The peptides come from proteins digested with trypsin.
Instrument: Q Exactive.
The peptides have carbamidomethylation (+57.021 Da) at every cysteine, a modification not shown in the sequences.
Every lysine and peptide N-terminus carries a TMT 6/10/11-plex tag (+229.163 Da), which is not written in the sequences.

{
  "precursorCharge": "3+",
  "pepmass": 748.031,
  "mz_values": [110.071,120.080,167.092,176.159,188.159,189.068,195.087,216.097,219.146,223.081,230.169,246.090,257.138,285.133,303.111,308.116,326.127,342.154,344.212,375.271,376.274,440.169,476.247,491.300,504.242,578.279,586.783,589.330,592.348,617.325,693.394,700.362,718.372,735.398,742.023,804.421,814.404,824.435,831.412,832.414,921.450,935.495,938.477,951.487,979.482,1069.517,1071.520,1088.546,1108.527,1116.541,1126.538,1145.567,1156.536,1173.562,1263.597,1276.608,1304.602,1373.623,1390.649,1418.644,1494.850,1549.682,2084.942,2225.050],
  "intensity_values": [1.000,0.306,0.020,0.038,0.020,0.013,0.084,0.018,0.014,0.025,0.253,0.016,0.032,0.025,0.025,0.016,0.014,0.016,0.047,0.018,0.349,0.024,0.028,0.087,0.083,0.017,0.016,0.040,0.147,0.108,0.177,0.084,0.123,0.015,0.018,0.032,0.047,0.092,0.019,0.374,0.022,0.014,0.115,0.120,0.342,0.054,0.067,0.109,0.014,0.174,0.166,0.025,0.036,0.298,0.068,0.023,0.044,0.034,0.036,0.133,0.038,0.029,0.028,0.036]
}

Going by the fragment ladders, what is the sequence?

Taking the precursor at m/z 748.031 with its charge of 3+, we get a neutral mass of 2241.071 Da.

Beginning at water plus a proton (19.018), read the y ions from the C-terminus:
y1 376.274: +357.256 = K(+229.16)
y2 491.300: +115.026 = D
y3 592.348: +101.048 = T
y4 693.394: +101.046 = T
y5 824.435: +131.041 = M
y6 938.477: +114.042 = N
y7 1069.517: +131.040 = M
y8 1126.538: +57.021 = G
y9 1263.597: +137.059 = H
Final y -> MH+: 978.48 = an unread stretch

b series (read from the N-terminus; start 1.007, a proton):
b1 344.212: +343.205 = N with the terminal +229.16
b2 504.242: +160.030 = C(+57.02)
b3 617.325: +113.083 = L/I
b4 718.372: +101.047 = T
b5 832.414: +114.042 = N
b6 979.482: +147.068 = F
b7 1116.541: +137.059 = H
b8 1173.562: +57.021 = G
b9 1304.602: +131.040 = M
b10 1418.644: +114.042 = N
b11 1549.682: +131.038 = M

Calculated mass 2241.075 Da; matched peptide NCLTNFHGMNMTTDK. The masses do not tell L from I, so that choice is not read from the ladders.

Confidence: firm, 99%
Assignments:
imm(H)	110.07
b(5)	832.41
y(1)	376.27
b(6)	979.48
imm(F)	120.08
b(8)	1173.56
intact tag	230.17
y(4)	693.39
b(7)	1116.54
y(8)	1126.54
y(3)	592.35
b(10)	1418.64
b(4)	718.37
a(6)	951.49
y(6)	938.48
a(7)	1088.55
b(3)	617.33
y(5)	824.44
y(2)	491.30
b(4)-H2O	700.36
int. HG	195.09
b(2)	504.24
y(9)	1263.60
y(7)	1069.52
b(1)	344.21
b(5)-H2O	814.40
b(9)	1304.60
a(3)	589.33
b(8)-NH3	1156.54
a(10)	1390.65
int. FH-CO	257.14
a(5)	804.42
b(11)	1549.68
a(2)	476.25
a(8)	1145.57
int. GMN	303.11
int. FH	285.13
int. HGMN	440.17
a(9)	1276.61
y(6)-NH3	921.45
int. HG-CO	167.09
parent-H2O^3+	742.02
int. TN	216.10
b(8)-H2O^2+	578.28
int. MN	246.09
int. FHG	342.15
y(8)-H2O	1108.53
int. HGM	326.13
int. GM	189.07